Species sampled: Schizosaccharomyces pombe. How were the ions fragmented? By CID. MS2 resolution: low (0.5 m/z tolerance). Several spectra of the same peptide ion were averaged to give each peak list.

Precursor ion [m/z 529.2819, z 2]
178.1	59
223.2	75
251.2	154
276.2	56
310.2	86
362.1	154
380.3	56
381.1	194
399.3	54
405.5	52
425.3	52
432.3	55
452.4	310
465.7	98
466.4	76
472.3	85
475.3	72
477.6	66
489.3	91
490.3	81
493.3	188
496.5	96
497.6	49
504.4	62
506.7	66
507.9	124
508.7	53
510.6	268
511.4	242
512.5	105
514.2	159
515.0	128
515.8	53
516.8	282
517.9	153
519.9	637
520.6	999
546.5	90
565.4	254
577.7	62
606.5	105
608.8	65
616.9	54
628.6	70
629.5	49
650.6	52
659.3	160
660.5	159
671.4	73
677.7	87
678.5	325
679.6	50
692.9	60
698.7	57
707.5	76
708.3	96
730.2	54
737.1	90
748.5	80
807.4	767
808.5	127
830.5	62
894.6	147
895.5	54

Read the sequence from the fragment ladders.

At charge 2+, a precursor m/z of 529.2819 gives a neutral mass of 1056.549 Da.

Here is the y series, read from the C-terminus and starting from water plus a proton (19.018):
y2 310.2: +291.2 = maybe K/Q + Y; order not shown
y4 452.4: +142.2 = a gap consistent with A + A
y5 565.4: +113.0 = L/I
y6 678.5: +113.1 = L/I
y7 807.4: +128.9 = E
y8 894.6: +87.2 = S
From the last y ion up to MH+: 163.0 = Y

b series (read from the N-terminus; start 1.007, a proton):
b2 251.2: +250.2 = maybe C + F, or C + M(+15.99), or H + L/I, or S + Y; order not shown
b3 380.3: +129.1 = E
b4 493.3: +113.0 = L/I
b5 606.5: +113.2 = L/I
b7 748.5: +142.0 = a gap consistent with A + A
Final b -> MH+ less water: 291.0 = maybe K/Q + Y; order not shown

Together the steps give YSELL[gap 142.0][gap 291.2], with each open stretch written as its mass. L = Leu or Ile.

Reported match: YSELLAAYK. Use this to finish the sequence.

AA accounts for the 142.0 gap (calc. 142.074).
YK accounts for the 291.2 gap (calc. 291.158).
The whole peptide comes to 1056.549 Da, against 1056.549 measured.

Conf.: 99%
Peak identities:
223.2	a2
251.2	b2
310.2	y2
380.3	b3
452.4	y4
475.3	b4-18
493.3	b4
520.6	prec-18^2
565.4	y5
606.5	b5
678.5	y6
679.6	y6 13C
748.5	b7
807.4	y7
808.5	y7 13C
894.6	y8
895.5	y8 13C